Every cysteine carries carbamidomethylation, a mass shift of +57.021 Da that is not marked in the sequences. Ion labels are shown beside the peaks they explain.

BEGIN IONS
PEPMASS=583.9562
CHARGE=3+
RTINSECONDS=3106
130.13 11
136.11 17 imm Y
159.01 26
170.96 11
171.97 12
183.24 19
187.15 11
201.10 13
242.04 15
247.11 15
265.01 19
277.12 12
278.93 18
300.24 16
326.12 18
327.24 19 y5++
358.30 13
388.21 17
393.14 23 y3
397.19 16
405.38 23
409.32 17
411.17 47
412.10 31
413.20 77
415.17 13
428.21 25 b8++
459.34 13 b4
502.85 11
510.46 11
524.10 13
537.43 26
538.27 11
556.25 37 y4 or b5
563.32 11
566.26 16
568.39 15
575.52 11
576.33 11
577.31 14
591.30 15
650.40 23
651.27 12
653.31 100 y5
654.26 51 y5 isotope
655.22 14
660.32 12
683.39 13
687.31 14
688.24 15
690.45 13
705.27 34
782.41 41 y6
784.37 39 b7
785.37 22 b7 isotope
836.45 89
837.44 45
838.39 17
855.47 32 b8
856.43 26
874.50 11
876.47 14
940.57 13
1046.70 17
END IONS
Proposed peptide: TPPYPLDALEPYMSR
Probability correct: 99%
Elemental formula: C80H120N18O24S
Monoisotopic mass: 1748.8444 Da
Mass error: +1.4 ppm
Backbone bonds with an ion: 6 of 14
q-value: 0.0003
Measured neutral mass: 1748.847 Da
Stretches of unproven order: T1-Y4, P5-D7, P11-Y12, M13-R15

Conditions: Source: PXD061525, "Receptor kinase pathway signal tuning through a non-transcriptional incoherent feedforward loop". The sample comes from Arabidopsis thaliana. Sample details: treatment: CLE45 peptide; material: roots; dose: 20 nM; time: 3 h treatment; extract: anti-GFP immunoprecipitate, gel lane 15-250 kDa. Peptides were generated by digestion with trypsin. Mass spectrometer: Orbitrap Fusion. Fragments were measured at unit resolution, so match them within 0.5 m/z.